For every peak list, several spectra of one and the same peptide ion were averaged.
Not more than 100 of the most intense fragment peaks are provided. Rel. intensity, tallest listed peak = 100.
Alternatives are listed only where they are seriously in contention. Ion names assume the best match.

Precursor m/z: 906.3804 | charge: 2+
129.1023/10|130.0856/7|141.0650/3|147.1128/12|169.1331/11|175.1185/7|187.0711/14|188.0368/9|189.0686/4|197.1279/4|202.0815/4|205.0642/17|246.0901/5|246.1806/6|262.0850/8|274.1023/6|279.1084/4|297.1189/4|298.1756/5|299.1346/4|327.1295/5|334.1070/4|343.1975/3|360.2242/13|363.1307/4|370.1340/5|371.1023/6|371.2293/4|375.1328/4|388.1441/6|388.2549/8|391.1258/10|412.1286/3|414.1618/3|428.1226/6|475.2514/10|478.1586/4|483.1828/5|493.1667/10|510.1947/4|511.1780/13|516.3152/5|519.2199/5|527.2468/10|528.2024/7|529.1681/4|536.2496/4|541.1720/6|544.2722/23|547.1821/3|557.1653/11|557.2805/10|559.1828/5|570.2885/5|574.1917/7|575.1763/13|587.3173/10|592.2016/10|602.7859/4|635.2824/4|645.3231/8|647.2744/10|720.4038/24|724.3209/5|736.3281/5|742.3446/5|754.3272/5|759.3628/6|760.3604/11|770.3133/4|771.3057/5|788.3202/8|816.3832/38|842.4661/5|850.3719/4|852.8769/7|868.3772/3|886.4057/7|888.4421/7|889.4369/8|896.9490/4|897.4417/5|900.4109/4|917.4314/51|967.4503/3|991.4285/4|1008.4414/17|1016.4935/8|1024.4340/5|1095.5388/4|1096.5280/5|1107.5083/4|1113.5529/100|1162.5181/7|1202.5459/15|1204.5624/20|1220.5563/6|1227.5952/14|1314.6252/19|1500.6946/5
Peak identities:
ion	m/z
y_1+ +K	147.1128
y_2+ +V	246.1806
y_3+ +N	360.2242
y_4+ +D	475.2514
y_5+ +C[+57.0215]	635.2824
y_6+ +T	736.3281
y_7+ +N	850.3719
y_9+ +TG	1008.4414
y_10+ +V	1107.5083
y_11+ +P	1204.5624
y_11++	602.7859
b_2+ +G[+15.9949]M	205.0642
b_3+ +G	262.0850
b_4+ +E	391.1258
b_5+ +S	478.1586
y_1-H2O+	129.1023
y_1-NH3+	130.0856
y_3-NH3+	343.1975
a_4+	363.1307
Candidates:
1) G[+15.9949]MGESN[+15.9949]PVTGNTC[+57.0215]DNVK (confidence 0.99)
Matched intensity: 18% | From protein: Outer membrane protein A (ompA, P0A910) | Taxon: Escherichia coli

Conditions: Sample species: Escherichia coli. Fragmentation = HCD.